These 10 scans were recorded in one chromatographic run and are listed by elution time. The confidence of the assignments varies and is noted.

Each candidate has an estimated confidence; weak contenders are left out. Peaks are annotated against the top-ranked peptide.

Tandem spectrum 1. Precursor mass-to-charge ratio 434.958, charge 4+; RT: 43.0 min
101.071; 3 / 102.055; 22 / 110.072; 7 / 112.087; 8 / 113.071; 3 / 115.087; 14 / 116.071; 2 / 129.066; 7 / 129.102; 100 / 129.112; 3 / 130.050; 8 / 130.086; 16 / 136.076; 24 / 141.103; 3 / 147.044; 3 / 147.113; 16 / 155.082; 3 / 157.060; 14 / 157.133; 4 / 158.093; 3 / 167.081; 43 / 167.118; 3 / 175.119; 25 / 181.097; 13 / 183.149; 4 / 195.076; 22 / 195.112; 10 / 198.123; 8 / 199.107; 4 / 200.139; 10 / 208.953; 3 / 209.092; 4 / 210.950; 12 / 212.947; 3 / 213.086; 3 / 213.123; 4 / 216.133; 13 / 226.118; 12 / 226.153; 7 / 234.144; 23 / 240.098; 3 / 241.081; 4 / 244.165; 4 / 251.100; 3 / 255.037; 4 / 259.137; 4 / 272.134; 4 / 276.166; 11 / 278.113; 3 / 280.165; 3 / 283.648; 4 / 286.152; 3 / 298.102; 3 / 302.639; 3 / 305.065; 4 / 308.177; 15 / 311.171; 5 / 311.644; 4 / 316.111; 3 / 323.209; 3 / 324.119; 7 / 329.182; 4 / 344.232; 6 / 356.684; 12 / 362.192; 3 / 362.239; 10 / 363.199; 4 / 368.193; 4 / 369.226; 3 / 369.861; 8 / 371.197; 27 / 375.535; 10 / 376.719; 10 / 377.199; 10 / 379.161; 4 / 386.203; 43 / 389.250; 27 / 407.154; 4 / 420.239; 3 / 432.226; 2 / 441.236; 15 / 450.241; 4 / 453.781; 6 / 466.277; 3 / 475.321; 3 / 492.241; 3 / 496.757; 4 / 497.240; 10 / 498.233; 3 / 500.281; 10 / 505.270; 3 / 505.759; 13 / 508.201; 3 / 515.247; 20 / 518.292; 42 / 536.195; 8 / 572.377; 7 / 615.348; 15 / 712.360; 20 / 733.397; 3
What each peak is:
129.10: y1-H2O
386.20: b4
234.14: y2
102.06: immonium E
515.25: b5
130.09: y1-NH3
147.11: y1
216.13: y2-H2O
362.24: y3
200.14: b2
497.24: b5-H2O
572.38: y5
344.23: y3-H2O
311.17: b3-H2O
450.24: y8-H3PO4 2+
329.18: b3
368.19: b4-H2O
475.32: y4
101.07: immonium Q
Proposed peptides:
1. KAEGEPQEES[+79.9663]PLKSK (prob. 99%)
Mods: phosphorylation on S10
Order taken from the database: K1-A2, P6-S10

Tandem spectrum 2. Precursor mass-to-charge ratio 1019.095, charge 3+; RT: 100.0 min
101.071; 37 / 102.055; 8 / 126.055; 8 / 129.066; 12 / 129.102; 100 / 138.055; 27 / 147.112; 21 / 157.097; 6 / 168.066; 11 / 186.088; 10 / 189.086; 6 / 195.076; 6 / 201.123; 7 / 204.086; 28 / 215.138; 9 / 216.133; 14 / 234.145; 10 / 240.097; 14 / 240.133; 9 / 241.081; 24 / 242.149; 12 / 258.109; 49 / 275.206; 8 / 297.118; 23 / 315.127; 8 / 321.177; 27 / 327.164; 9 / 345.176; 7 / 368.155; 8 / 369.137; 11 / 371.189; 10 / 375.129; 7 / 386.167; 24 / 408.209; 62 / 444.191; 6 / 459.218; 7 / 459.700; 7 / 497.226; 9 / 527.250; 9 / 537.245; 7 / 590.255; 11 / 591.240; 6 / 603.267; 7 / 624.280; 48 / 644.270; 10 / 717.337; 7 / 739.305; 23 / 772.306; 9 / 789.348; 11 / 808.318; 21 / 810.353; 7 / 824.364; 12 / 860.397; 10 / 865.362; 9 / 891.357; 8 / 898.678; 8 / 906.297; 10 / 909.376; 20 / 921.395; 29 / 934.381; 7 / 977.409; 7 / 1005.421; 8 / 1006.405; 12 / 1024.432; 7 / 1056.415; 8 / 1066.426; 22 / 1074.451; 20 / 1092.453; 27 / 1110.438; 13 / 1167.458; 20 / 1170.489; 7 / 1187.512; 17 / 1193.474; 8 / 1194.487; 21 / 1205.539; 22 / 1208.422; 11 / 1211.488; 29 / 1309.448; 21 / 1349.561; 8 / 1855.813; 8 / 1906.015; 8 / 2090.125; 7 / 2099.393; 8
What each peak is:
129.10: y1-H2O
408.21: y4
624.28: y6
101.07: immonium Q
1211.49: y12-H3PO4
321.18: y3
1092.45: b10
386.17: b7-H2O 2+
297.12: EQG-H2O internal
739.31: y7
1205.54: b11
808.32: y8-H3PO4
1309.45: y12
147.11: y1
909.38: y9-H3PO4
1074.45: b10-H2O
1187.51: b11-H2O
216.13: b2
1110.44: y11-H3PO4
824.36: b15 2+
590.26: b5
789.35: b7
1208.42: y11
644.27: b6-NH3
234.15: y2
906.30: y8
371.19: IQE internal
327.16: b3-H2O
315.13: EQG internal
102.06: immonium E
1005.42: b9
459.70: b8 2+
375.13: ENM internal
603.27: b11 2+
459.22: b4
537.25: y5
345.18: b3
Proposed peptides:
1. SKENMAQESSIQEQGVTSNTS[+79.9663]DSESSSK (prob. 95%)
Mods: phosphorylation on S21
Order taken from the database: S1-K2, A6-Q7, Q12-G15, S18-T20

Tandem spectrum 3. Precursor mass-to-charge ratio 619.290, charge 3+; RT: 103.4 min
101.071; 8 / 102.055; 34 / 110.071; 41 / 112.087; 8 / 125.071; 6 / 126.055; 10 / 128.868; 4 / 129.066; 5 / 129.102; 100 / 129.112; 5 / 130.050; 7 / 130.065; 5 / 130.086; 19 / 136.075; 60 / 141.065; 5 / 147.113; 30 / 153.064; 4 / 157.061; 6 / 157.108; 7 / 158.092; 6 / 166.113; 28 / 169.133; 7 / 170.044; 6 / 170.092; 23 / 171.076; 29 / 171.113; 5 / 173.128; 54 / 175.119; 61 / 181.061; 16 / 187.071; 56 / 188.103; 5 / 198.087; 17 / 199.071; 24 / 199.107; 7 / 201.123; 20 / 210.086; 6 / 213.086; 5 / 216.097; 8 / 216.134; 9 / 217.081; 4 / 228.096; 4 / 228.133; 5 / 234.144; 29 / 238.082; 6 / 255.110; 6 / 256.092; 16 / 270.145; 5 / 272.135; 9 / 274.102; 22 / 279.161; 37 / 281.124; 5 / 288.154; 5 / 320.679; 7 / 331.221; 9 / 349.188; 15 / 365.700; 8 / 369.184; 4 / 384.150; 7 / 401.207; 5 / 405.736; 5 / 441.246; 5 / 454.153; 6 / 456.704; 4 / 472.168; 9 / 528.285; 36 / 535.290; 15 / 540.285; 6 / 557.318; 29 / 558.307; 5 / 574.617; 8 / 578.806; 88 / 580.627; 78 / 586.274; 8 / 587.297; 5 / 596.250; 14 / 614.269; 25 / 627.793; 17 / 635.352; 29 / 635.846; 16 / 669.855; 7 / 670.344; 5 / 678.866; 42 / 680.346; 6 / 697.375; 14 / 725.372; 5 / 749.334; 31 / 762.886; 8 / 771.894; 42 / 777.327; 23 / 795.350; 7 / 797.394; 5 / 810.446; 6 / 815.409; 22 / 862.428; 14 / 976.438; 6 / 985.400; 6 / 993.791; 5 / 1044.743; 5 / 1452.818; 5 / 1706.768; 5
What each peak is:
578.81: y11-H3PO4 2+
175.12: y1
678.87: y13-H3PO4 2+
771.89: y15-H3PO4 2+
279.16: y4 2+
102.06: immonium E
557.32: y4
635.35: y12-H3PO4 2+
166.11: y2 2+
199.07: b2-NH3
815.41: y16-H3PO4 2+
274.10: SGE internal
198.09: b2-H2O
627.79: y11 2+
256.09: b3-NH3
349.19: y6-H3PO4 2+
535.29: y10-H3PO4 2+
697.38: y6-H3PO4
472.17: b5-NH3
331.22: y2
101.07: a1
112.09: immonium R-NH3
216.10: b2
157.11: y1-H2O
795.35: y6
320.68: y5-H3PO4 2+
384.15: b4-H2O
540.29: y4-NH3
255.11: b3-H2O
158.09: y1-NH3
405.74: y7-H3PO4 2+
441.25: y8-H3PO4 2+
188.10: a2
129.11: immonium R
270.15: SLS-H2O internal
288.15: SLS internal
Proposed peptides:
1. QSGESLSSTALGT[+79.9663]PERR (prob. 99%)
Mods: phosphorylation on T13
Order taken from the database: Q1-S2, G3-L6, S7-L11, G12-T13, P14-E15

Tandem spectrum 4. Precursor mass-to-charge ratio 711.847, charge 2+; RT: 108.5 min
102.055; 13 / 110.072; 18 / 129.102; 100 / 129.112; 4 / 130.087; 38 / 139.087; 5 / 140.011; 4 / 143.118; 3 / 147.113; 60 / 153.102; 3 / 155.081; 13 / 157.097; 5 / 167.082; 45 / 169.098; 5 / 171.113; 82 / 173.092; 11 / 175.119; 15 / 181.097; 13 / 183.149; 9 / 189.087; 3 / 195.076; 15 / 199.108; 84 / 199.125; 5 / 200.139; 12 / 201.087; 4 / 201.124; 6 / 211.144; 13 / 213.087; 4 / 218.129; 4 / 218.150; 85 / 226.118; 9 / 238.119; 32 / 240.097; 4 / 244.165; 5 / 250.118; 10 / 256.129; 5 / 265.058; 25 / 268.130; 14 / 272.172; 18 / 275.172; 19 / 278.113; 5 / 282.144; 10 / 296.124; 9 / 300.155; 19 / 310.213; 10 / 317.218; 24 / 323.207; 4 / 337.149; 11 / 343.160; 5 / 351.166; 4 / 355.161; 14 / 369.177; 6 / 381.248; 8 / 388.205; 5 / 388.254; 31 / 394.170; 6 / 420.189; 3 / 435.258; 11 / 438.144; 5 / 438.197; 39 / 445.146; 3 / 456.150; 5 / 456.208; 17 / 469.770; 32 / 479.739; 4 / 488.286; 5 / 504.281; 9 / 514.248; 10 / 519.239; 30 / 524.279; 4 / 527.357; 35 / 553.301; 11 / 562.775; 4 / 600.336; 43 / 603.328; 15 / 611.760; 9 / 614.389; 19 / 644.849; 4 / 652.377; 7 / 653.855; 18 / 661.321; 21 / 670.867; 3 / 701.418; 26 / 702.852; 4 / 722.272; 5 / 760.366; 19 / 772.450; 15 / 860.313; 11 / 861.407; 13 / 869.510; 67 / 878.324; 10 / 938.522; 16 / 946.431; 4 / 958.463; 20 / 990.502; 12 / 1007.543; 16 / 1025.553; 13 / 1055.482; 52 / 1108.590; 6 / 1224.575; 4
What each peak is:
129.10: y1-H2O
218.15: y2
199.11: b2
171.11: a2
869.51: y9
147.11: y1
130.09: y1-NH3
527.36: y5
469.77: y10-H3PO4 2+
238.12: PAS-H2O internal
701.42: y7
265.06: S[+79.9663]P internal
317.22: y3
661.32: y13 2+
614.39: y6
300.16: b3
456.21: b5-H3PO4
938.52: y10-H3PO4
772.45: y8
1025.55: y11-H3PO4
181.10: b2-H2O
211.14: PL internal
200.14: y2-H2O
553.30: PASSPL internal
435.26: y9 2+
310.21: PLV internal
282.14: b3-H2O
878.32: b9-H2O
183.15: PL-CO internal
381.25: PLVA internal
369.18: b4-H2O
201.12: y2-NH3
256.13: PAS internal
343.16: PASS internal
169.10: PA internal
722.27: b7
1224.58: y12
189.09: TS internal
Proposed peptides:
1. TPTSS[+79.9663]PASSPLVAK (prob. 98%)
Mods: phosphorylation on S5
Order taken from the database: S4-S5, P10-L11

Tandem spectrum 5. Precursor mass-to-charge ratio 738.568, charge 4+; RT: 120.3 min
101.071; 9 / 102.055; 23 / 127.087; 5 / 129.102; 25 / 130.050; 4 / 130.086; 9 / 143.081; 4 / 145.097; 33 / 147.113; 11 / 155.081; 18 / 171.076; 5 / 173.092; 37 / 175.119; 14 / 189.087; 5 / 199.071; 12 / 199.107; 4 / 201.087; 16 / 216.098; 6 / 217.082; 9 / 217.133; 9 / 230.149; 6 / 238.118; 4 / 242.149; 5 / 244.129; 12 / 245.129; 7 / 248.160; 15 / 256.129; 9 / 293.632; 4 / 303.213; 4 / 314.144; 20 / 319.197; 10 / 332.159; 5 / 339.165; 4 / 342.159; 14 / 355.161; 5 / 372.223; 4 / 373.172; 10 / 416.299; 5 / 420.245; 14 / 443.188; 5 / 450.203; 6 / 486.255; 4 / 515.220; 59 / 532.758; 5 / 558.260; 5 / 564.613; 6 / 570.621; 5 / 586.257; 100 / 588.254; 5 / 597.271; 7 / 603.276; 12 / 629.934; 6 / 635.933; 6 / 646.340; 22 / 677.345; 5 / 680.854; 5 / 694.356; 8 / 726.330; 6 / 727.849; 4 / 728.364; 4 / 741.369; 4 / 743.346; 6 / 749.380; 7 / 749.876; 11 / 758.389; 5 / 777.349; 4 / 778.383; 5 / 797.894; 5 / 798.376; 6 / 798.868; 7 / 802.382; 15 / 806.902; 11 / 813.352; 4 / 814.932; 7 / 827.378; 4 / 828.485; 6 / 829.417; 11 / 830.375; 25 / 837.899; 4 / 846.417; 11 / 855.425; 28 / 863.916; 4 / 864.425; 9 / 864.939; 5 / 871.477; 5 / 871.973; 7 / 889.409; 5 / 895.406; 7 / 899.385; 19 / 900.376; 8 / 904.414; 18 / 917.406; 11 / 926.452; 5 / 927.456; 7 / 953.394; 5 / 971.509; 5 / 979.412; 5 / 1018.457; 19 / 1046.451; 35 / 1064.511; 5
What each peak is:
586.26: b6
515.22: b5
1046.45: b10
129.10: y1-H2O
830.38: b8
102.06: immonium E
646.34: y6
1018.46: a10
904.41: y17-H3PO4 2+
248.16: y2
802.38: a8
342.16: b7 2+
420.25: y4
147.11: y1
917.41: b9
319.20: y3
130.09: y1-NH3
256.13: PGT internal
101.07: immonium Q
900.38: b9-NH3
635.93: y17 3+
450.20: b9-H2O 2+
230.15: y2-H2O
726.33: y13-H3PO4 2+
979.41: y9-H3PO4
953.39: y17 2+
332.16: PFS internal
889.41: a9
558.26: a6
827.38: y15-H3PO4 2+
293.63: b6 2+
238.12: PGT-H2O internal
Proposed peptides:
1. RGEGDAPFSEPGTTSTQRPS[+79.9663]S[+79.9663]PETATK (prob. 45%)
2. RGEGDAPFSEPGTTS[+79.9663]TQRPSS[+79.9663]PETATK (prob. 25%)
3. RGEGDAPFSEPGTTST[+79.9663]QRPSS[+79.9663]PETATK (prob. 10%)
4. RGEGDAPFSEPGTTS[+79.9663]TQRPS[+79.9663]SPETATK (prob. 5%)

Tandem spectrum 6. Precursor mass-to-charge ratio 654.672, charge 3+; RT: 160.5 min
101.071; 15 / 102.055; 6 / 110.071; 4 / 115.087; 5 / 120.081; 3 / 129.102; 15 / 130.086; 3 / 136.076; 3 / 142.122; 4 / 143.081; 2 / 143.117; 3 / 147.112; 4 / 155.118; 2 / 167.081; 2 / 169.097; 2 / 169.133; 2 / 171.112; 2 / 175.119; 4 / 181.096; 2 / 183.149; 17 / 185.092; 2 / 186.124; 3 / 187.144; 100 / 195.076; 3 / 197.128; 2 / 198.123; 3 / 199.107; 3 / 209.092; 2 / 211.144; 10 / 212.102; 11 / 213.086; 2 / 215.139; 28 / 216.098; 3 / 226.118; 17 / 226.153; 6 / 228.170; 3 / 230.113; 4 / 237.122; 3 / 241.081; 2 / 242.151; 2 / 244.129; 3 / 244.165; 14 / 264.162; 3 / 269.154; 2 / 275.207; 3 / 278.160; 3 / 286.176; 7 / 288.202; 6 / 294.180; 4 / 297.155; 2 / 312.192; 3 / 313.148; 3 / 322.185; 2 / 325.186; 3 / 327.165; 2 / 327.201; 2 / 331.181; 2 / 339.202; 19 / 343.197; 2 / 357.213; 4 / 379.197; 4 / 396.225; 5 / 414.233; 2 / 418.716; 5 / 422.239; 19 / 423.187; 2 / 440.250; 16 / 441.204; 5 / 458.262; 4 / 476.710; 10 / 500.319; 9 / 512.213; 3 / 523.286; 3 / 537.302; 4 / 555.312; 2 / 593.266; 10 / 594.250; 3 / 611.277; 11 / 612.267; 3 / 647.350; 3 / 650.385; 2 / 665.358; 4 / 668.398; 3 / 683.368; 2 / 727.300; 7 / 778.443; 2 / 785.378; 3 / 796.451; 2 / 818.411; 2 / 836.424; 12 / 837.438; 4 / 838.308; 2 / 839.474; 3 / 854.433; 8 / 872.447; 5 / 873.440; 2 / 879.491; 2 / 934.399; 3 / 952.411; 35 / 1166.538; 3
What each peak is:
187.14: a2
952.41: y8
215.14: b2
339.20: b4-H2O
183.15: PI-CO internal
226.12: PQ internal
440.25: b5-H2O
129.10: y1-H2O
101.07: immonium Q
244.17: y2
212.10: QT-H2O internal
476.71: y8 2+
211.14: PI internal
854.43: y8-H3PO4
727.30: y6
286.18: b3
226.15: y2-H2O
115.09: AA-CO internal
379.20: y7-H3PO4 2+
458.26: b5
147.11: y1
357.21: b4
230.11: QT internal
537.30: b6-H2O
294.18: TPI-H2O internal
934.40: y8-H2O
244.13: AAT internal
313.15: PQS internal
198.12: PQ-CO internal
512.21: y4
325.19: IQT-H2O internal
130.09: y1-NH3
668.40: b7
1166.54: y10
216.10: QS internal
199.11: TP internal
312.19: TPI internal
778.44: b8-H2O
181.10: TP-H2O internal
555.31: b6
650.39: b7-H2O
879.49: b9-H2O
143.08: AA internal
327.20: y3-H3PO4
171.11: TP-CO internal
197.13: b2-H2O
242.15: IQ internal
796.45: b8
414.23: y4-H3PO4
343.20: IQT internal
Proposed peptides:
1. TIAATPIQTLPQSQST[+79.9663]PK (prob. 70%)
2. TIAATPIQTLPQSQS[+79.9663]TPK (prob. 30%)

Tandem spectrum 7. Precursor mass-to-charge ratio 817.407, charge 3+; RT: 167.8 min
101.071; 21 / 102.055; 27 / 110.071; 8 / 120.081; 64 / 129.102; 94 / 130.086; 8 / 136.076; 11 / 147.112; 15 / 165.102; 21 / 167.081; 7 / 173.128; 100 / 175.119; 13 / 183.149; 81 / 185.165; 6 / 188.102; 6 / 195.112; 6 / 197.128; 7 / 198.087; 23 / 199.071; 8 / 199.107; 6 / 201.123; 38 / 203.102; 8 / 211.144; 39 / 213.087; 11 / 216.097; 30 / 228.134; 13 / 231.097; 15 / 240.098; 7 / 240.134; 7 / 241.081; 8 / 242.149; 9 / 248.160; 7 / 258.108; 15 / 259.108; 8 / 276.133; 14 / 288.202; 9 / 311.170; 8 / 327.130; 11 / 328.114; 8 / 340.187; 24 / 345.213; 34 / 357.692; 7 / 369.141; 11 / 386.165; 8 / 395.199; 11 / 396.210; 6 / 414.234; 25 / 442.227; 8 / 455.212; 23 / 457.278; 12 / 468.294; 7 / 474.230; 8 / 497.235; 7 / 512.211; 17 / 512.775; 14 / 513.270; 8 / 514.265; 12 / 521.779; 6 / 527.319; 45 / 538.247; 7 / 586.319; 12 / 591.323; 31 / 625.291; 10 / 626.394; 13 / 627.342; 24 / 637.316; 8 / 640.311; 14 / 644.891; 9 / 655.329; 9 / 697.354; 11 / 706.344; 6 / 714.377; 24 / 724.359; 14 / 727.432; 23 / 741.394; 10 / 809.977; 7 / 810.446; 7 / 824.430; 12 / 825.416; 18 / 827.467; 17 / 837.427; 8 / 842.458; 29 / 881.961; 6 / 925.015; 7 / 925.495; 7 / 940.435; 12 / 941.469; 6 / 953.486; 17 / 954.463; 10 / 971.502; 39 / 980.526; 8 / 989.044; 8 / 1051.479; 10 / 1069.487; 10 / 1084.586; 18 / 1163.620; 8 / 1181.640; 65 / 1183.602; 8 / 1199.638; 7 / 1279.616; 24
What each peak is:
173.13: a2
129.10: y1-H2O
183.15: PL-CO internal
1181.64: y11-H3PO4
527.32: y5-H3PO4
971.50: y9-H3PO4
211.14: PL internal
201.12: b2
345.21: y3
591.32: y11-H3PO4 2+
216.10: NT internal
842.46: y8-H3PO4
102.06: immonium E
414.23: b7 2+
714.38: b6
340.19: EPL internal
1279.62: y11
198.09: NT-H2O internal
727.43: y7-H3PO4
455.21: PLED internal
101.07: immonium Q
1084.59: y10-H3PO4
825.42: y7
827.47: b7
512.21: y4
231.10: TE internal
258.11: QE internal
147.11: y1
724.36: y6
640.31: y11 2+
512.78: b9-H2O 2+
228.13: IN internal
514.27: KQEQ internal
457.28: b4
586.32: b5
940.44: y8
213.09: TE-H2O internal
697.35: b6-NH3
1051.48: y9-H2O
625.29: y5
1069.49: y9
655.33: PLEDTV internal
242.15: QI internal
130.09: y1-NH3
203.10: TE-CO internal
386.17: QEQ internal
513.27: b9-NH3 2+
357.69: b6 2+
240.10: QE-H2O internal
248.16: y2
188.10: NT-CO internal
199.11: PT internal
521.78: b9 2+
Proposed peptides:
1. TVKQEQINTEPLEDTVLS[+79.9663]PTK (prob. 99%)
Mods: phosphorylation on S18
Order taken from the database: T1-V2, K3-Q4, N8-T9, P11-L12

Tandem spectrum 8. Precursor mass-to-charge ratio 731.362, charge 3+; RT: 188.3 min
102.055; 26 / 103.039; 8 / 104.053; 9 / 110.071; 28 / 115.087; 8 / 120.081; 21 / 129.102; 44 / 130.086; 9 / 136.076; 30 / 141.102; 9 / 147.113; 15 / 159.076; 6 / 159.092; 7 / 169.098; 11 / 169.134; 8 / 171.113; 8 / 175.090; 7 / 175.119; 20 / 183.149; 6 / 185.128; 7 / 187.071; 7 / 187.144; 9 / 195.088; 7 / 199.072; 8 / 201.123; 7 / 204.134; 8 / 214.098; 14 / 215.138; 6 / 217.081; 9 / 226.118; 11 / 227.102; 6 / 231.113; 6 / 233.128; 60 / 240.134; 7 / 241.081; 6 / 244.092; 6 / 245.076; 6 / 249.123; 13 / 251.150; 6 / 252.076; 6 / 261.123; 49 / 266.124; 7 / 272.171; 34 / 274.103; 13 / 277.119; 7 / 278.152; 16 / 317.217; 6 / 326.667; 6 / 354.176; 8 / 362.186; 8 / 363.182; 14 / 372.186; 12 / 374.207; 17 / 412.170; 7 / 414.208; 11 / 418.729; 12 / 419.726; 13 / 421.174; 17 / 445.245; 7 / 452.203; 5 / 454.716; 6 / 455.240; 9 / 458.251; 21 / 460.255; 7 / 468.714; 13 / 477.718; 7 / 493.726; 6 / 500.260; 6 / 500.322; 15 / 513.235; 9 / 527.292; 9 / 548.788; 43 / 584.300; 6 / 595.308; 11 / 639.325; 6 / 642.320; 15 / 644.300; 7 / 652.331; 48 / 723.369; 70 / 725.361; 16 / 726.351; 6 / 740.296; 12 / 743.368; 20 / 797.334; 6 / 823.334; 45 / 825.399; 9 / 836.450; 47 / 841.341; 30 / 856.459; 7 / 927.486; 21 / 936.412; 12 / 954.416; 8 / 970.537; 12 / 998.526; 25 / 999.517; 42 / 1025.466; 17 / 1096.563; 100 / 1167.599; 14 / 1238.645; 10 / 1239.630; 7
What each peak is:
1096.56: y9
723.37: y6
233.13: PY-CO internal
261.12: PY internal
652.33: y5
836.45: y7
823.33: b7-H2O
548.79: y9 2+
999.52: y8
272.17: y2
136.08: immonium Y
841.34: b7
110.07: immonium H
998.53: b10-H3PO4
458.25: y3
927.49: b9-H3PO4
175.12: y1
743.37: b7-H3PO4
1025.47: b9
374.21: PYL internal
421.17: b7 2+
725.36: parent-H2O 3+
642.32: b6-H3PO4
1167.60: y10
468.71: b8-H2O 2+
740.30: b6
936.41: b8-H2O
372.19: b7-H3PO4 2+
418.73: y7 2+
595.31: y4
169.10: AP internal
414.21: b4-H3PO4
1238.65: y11
513.24: b9 2+
187.14: TL-CO internal
141.10: AP-CO internal
217.08: DT internal
527.29: b5-H3PO4
199.07: DT-H2O internal
362.19: y6 2+
954.42: b8
477.72: b8 2+
412.17: b7-H2O 2+
195.09: GH internal
856.46: b8-H3PO4
240.13: AAP internal
266.12: AGH internal
445.25: APYL internal
185.13: LA internal
159.09: immonium W
584.30: y10 2+
215.14: TL internal
726.35: b13-H2O 2+
500.26: y8 2+
639.33: PYLAGH internal
326.67: y5 2+
452.20: AGHW internal
Proposed peptides:
1. RTSS[+79.9663]LDTLAAPYLAGHWPR (prob. 45%)
2. RTS[+79.9663]SLDTLAAPYLAGHWPR (prob. 35%)
3. RT[+79.9663]SSLDTLAAPYLAGHWPR (prob. 20%)

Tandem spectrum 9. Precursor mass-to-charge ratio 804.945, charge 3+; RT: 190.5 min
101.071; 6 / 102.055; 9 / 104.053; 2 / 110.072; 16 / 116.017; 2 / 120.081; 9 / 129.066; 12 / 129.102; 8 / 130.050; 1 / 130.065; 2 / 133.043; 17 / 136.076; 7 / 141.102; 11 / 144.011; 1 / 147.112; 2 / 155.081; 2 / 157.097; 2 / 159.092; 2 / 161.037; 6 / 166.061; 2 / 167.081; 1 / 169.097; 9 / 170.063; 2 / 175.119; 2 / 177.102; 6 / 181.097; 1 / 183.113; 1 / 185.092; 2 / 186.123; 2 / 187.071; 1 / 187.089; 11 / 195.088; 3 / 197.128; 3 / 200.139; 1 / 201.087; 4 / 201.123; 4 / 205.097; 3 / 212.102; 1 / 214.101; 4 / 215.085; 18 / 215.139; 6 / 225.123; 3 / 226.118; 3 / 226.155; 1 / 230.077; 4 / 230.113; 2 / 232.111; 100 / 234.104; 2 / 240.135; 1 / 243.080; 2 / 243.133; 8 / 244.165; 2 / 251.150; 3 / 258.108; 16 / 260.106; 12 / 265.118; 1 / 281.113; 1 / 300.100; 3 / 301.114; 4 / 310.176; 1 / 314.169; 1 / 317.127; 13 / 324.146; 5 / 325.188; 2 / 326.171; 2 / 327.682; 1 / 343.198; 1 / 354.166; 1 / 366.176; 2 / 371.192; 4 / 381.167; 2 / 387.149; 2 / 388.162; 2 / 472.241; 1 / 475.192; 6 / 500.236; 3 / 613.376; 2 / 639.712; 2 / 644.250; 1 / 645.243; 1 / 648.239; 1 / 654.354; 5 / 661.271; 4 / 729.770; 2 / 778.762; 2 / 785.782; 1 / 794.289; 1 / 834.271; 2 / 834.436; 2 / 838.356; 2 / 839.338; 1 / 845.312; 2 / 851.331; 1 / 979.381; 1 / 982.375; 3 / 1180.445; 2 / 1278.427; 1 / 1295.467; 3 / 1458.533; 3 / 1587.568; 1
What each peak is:
232.11: a2
133.04: a1
258.11: GAE internal
110.07: immonium H
317.13: b3
260.11: b2
129.07: GA internal
102.06: immonium E
120.08: immonium F
129.10: VG-CO internal
243.13: EL internal
136.08: immonium Y
101.07: GA-CO internal
475.19: y4
177.10: GF-CO internal
215.14: EL-CO internal
324.15: WH internal
661.27: y5
201.09: AE internal
371.19: GAEL internal
205.10: GF internal
982.38: y8-H3PO4
195.09: HG internal
225.12: EL-H2O internal
639.71: y10-H3PO4 2+
845.31: y7-H3PO4
157.10: VG internal
381.17: WHG internal
388.16: b4
778.76: y12-H3PO4 2+
159.09: immonium W
1278.43: y10-H3PO4
314.17: AEL internal
281.11: y2
Proposed peptides:
1. C[+57.0215]VGAELEYDS[+79.9663]EHS[+79.9663]DWHGFD (prob. 98%)
Mods: carbamidomethylation on C1, phosphorylation on S10 and phosphorylation on S13
Order taken from the database: C1-V2, E5-D14, H16-G17, F18-D19

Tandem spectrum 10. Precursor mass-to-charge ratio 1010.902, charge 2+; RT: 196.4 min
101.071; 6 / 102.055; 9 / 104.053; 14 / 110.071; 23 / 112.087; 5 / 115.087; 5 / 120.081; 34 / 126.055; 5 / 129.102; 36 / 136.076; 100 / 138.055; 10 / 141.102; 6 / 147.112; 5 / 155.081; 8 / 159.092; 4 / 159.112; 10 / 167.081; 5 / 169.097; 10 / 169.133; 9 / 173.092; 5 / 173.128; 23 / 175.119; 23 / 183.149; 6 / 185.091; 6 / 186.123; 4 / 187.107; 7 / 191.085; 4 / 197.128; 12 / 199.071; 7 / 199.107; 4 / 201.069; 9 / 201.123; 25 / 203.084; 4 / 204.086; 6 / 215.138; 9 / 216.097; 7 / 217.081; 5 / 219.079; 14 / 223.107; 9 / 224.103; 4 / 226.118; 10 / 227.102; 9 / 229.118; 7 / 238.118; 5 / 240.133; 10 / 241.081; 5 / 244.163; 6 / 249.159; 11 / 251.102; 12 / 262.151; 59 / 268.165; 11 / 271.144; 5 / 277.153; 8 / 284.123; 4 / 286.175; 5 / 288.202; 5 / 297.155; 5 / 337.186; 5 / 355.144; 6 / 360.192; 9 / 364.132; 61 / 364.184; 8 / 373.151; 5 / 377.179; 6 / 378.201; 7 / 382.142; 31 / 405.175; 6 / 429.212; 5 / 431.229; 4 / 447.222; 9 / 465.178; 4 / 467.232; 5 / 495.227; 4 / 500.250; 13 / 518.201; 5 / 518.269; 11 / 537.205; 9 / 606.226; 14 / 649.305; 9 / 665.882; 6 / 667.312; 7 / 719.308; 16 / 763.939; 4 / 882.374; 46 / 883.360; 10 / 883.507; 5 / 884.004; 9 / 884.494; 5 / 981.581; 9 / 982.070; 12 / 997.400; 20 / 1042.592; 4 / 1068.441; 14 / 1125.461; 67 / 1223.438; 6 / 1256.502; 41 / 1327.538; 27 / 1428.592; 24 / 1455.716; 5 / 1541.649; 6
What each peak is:
136.08: immonium Y
1125.46: y10-H3PO4
364.13: b3-H2O
262.15: y2
882.37: y7-H3PO4
1256.50: y11-H3PO4
382.14: b3
1327.54: y12-H3PO4
1428.59: y13-H3PO4
175.12: y1
997.40: y8-H3PO4
719.31: y6-H3PO4
1068.44: y9-H3PO4
104.05: immonium M
606.23: y5-H3PO4
219.08: b2
251.10: SY internal
197.13: LT-H2O internal
249.16: YL-CO internal
268.17: LTA-H2O internal
201.07: b2-H2O
223.11: SY-CO internal
360.19: YLT-H2O internal
537.21: y4
215.14: LT internal
649.31: b6-H2O
155.08: TA-H2O internal
364.18: SYL internal
277.15: YL internal
378.20: YLT internal
667.31: b6
377.18: y3
1223.44: y10
467.23: a4
286.18: LTA internal
173.09: TA internal
112.09: immonium R-NH3
203.08: AM internal
495.23: b4
191.09: a2
Proposed peptides:
1. MSYLTAMGADYLS[+79.9663]C[+57.0215]DSR (prob. 99%)
Mods: phosphorylation on S13 and carbamidomethylation on C14
Order taken from the database: M1-S2, T5-A6, G8-S13

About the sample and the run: Origin (species): Homo sapiens. Phosphoproteomics of human multiple myeloma cell lines to study RAS-related signaling. Here two lines, MM.1S and AMO-1, are profiled in three biological replicates each, label-free. Cells lysed in guanidine HCl, trypsin digested, desalted on C18, phosphopeptides enriched by Fe3+-IMAC; nanoLC 3.5 h gradient on C18, Q Exactive Plus, data-dependent HCD, label-free. Conditions of this sample: health: multiple myeloma; strain: AMO-1; extract: phosphopeptide enrichment (Fe3+-IMAC). The digesting enzyme was trypsin. Fragmentation was carried out by HCD, with Q Exactive Plus as the instrument.